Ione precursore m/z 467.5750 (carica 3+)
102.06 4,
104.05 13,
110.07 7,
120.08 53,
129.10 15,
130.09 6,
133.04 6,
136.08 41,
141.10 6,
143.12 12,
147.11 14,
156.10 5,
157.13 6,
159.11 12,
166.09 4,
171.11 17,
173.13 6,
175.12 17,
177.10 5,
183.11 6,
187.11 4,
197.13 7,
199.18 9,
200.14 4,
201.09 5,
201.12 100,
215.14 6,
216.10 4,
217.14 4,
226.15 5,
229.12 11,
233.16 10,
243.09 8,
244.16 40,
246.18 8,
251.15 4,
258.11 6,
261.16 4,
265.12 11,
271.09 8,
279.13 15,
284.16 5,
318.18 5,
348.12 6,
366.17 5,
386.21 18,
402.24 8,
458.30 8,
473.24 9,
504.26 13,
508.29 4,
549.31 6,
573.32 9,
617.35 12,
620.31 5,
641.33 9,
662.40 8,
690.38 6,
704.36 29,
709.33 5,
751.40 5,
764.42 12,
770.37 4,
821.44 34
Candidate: SVIHALC(cam)FSPNR, moderate
Peak annotations: immonium F (120.08) | y3 (386.21) | y1 (175.12) | a2 (159.11) | y4 (473.24) | immonium H (110.07) | immonium C(cam) (133.04) | y5 (620.31) | b5 (508.29) | b2 (187.11)

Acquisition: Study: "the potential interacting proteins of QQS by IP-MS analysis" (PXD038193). Species of origin: Arabidopsis thaliana. Conditions of this sample: material: anthers; time: flower stage 12-15; genotype: wild type; extract: anti-FLAG immunoprecipitation. Proteins were cut into peptides with trypsin. The instrument was LTQ, and the fragmentation method was HCD.